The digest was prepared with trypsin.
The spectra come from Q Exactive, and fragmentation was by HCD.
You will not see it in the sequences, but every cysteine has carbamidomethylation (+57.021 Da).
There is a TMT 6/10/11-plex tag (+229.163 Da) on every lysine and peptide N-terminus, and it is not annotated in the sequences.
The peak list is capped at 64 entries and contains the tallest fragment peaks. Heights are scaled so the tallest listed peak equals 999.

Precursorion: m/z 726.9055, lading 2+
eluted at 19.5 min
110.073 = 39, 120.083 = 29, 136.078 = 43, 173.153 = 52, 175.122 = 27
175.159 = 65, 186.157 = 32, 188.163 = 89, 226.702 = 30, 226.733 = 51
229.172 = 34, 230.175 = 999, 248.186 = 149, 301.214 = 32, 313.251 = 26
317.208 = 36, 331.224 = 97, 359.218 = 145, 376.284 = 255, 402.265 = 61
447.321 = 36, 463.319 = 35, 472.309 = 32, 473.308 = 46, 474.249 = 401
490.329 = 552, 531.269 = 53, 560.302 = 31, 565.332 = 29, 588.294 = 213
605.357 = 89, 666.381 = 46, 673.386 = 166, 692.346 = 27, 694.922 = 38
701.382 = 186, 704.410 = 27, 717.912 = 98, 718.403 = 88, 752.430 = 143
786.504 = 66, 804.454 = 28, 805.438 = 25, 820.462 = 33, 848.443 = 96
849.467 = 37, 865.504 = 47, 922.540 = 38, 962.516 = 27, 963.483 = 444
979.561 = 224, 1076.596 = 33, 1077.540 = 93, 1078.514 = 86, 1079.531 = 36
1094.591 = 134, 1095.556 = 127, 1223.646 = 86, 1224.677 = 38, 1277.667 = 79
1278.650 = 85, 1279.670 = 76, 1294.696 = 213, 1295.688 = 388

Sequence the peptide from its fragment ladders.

The precursor is at m/z 726.9055, its charge is 2+, and its neutral mass is 1451.796 Da.

Reading from the C-terminal end, the y series starts at water plus a proton (19.018):
y1 376.284: +357.266 = K(+229.16)
y2 490.329: +114.045 = N
y3 605.357: +115.028 = D
y4 752.430: +147.073 = F
y6 922.540: +170.110 = maybe A + V, or G + L/I; order not shown
y7 979.561: +57.021 = G
y8 1094.591: +115.030 = D
Spacing between the final y ion and MH+: 358.21 = E with the terminal +229.16

The b series is read from the N-terminus and starts from a proton (1.007):
b1 359.218: +358.211 = E with the terminal +229.16
b2 474.249: +115.031 = D
b3 531.269: +57.020 = G
b4 588.294: +57.025 = G
b5 701.382: +113.088 = L/I
b7 963.483: +262.101 = maybe D + F; order not shown
What remains between the final b ion and the whole peptide (MH+, less water)? 471.31 = maybe K(+229.16) + N; order not shown

The peptide matched here is EDGGIFDNK; its mass is calculated as 1451.766 Da. The masses do not tell L from I, so that choice is not read from the ladders.

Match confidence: 99%
Ion assignments:
376.284,y1
490.329,y2
605.357,y3
752.430,y4
922.540,y6
979.561,y7
1094.591,y8
359.218,b1
474.249,b2
531.269,b3
588.294,b4
701.382,b5
963.483,b7
331.224,a1
560.302,a4
673.386,a5
120.083,Imm-F
230.175,tag ion